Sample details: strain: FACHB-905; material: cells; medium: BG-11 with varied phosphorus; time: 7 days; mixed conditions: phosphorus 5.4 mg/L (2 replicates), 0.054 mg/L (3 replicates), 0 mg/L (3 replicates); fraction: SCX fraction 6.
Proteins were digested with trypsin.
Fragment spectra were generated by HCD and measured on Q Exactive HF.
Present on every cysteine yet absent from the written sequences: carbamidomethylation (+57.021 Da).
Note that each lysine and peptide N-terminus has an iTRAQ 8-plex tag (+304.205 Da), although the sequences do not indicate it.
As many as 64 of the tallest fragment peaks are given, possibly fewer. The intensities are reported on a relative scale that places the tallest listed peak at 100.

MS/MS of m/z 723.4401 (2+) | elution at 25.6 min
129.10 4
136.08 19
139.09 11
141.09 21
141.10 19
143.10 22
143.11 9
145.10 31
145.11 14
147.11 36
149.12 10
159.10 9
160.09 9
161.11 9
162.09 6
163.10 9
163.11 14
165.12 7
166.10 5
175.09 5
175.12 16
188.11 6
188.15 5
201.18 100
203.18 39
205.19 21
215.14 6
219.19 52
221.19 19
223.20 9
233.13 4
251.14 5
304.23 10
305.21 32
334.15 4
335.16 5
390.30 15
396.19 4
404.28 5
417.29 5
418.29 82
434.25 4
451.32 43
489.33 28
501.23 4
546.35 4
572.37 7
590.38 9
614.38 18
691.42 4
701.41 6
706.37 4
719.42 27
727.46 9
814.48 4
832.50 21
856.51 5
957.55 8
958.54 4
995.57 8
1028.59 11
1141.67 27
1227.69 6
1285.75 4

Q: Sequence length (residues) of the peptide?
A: 7 residues.

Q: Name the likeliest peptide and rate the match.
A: LATELYK
How sure: firm, 99%

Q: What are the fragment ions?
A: 136.08 -> immonium Y | 305.21 -> tag ion | 390.30 -> a1 | 418.29 -> b1 | 451.32 -> y1 | 489.33 -> b2 | 572.37 -> b3-H2O | 590.38 -> b3 | 614.38 -> y2 | 691.42 -> a4 | 701.41 -> b4-H2O | 719.42 -> b4 | 727.46 -> y3 | 814.48 -> b5-H2O | 832.50 -> b5 | 856.51 -> y4 | 957.55 -> y5 | 995.57 -> b6 | 1028.59 -> y6

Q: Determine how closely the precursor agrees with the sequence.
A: Error -6.5 ppm vs. calculated m/z 723.4448.

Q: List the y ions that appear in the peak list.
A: y1, y2, y3, y4, y5 and y6.

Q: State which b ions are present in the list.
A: b1, b2, b3, b4, b5 and b6.